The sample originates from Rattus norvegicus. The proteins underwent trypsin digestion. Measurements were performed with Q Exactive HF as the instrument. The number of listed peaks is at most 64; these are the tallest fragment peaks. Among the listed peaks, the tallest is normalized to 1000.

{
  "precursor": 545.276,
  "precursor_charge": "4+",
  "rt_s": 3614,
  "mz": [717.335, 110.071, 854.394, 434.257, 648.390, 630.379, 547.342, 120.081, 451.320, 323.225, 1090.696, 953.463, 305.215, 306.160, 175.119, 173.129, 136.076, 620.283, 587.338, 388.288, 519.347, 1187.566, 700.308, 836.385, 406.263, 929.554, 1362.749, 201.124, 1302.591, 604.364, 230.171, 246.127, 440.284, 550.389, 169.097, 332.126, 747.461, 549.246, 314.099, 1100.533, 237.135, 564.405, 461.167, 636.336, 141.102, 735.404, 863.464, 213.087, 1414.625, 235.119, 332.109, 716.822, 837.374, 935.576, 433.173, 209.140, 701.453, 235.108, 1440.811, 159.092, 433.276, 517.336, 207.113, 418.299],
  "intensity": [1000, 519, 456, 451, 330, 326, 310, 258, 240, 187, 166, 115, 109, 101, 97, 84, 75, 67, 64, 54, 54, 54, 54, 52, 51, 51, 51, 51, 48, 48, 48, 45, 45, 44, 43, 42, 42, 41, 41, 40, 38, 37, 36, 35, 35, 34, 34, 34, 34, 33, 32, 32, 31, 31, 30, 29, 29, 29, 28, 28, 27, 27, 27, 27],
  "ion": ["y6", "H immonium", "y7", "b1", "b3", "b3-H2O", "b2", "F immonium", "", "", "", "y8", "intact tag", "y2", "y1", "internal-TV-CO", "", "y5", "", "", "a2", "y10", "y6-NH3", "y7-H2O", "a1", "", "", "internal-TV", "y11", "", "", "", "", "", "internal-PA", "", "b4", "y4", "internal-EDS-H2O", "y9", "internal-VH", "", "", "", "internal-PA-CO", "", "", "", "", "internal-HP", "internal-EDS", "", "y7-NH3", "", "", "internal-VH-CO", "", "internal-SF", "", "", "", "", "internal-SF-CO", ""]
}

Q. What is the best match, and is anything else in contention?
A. (tmtpro)-EITVEDSFVHPANEMR
Posterior probability: 99%

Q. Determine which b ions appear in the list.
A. b1, b2, b3 and b4.